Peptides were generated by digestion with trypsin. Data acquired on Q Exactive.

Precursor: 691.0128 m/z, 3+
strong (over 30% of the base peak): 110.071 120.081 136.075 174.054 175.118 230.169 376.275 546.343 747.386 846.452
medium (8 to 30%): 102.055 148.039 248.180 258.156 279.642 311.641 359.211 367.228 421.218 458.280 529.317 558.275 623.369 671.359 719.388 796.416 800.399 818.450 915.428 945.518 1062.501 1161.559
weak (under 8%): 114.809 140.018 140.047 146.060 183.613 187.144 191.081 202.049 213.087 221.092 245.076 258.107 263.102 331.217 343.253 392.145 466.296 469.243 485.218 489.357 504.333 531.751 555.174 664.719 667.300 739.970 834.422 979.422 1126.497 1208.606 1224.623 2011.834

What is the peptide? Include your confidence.
1. (tmt)-EVAW(diox)VVFDEIHYM(ox)R [90%]

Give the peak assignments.
175.118 y1, 485.218 y3, 311.641 y4^2, 979.422 y7, 1126.497 y8, 359.211 b1, 458.280 b2, 529.317 b3, 747.386 b4, 846.452 b5, 945.518 b6, 258.156 y2-CH4SO, 421.218 y3-CH4SO, 558.275 y4-CH4SO, 279.642 y4-CH4SO^2, 671.359 y5-CH4SO, 800.399 y6-CH4SO, 915.428 y7-CH4SO, 1062.501 y8-CH4SO, 1161.559 y9-CH4SO, 331.217 a1, 719.388 a4, 245.076 int. DE, 263.102 int. FD, 392.145 int. FDE, 102.055 imm. E, 110.071 imm. H, 120.081 imm. F, 136.075 imm. Y, 230.169 whole tag

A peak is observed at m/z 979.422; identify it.
The peak at m/z 979.422 comes from y7, that is, the last 7 residues (DEIHYMR), charge 1+.

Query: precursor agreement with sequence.
The mass error is +4.0 ppm, as the calculated m/z is 691.0101.

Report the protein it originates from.
Exosome RNA helicase MTR4 (NEMVEDRAFT_v1g234599, A7RX65), residues 235 to 248.

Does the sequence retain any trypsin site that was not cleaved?
The peptide contains none.